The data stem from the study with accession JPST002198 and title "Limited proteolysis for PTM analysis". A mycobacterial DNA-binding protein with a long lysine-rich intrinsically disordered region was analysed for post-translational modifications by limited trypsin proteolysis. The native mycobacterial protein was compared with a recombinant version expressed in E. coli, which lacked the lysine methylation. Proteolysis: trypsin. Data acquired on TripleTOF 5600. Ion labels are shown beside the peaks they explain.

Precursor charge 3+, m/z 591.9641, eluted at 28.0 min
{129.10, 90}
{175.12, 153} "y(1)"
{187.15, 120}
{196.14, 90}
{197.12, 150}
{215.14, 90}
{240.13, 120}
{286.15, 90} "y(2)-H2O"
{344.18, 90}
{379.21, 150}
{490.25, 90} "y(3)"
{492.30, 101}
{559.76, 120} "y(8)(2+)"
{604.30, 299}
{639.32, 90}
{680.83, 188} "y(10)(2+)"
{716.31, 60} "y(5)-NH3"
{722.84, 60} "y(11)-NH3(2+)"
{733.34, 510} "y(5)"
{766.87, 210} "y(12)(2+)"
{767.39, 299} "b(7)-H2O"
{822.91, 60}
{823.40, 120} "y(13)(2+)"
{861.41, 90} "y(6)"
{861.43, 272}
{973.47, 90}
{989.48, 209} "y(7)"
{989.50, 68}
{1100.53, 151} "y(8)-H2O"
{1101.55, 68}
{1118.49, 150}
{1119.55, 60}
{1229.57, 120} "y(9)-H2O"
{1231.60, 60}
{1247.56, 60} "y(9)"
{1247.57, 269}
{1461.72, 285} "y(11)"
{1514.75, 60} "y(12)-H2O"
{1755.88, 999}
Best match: QLATLEEQKENWER
Confidence: confident, 99%
Also possible: none in contention
Modifications: none
Chemical formula: C76H120N22O27
Calculated mass: 1772.8693 Da
Precursor error: +0.6 ppm
Explained intensity: 45%
Bonds covered: 11 of 13
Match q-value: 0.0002
Protein match: Gamma-glutamylputrescine oxidoreductase (puuB, P37906)
Organism: Escherichia coli
Order not fixed by the main ion series: E10-N11, W12-E13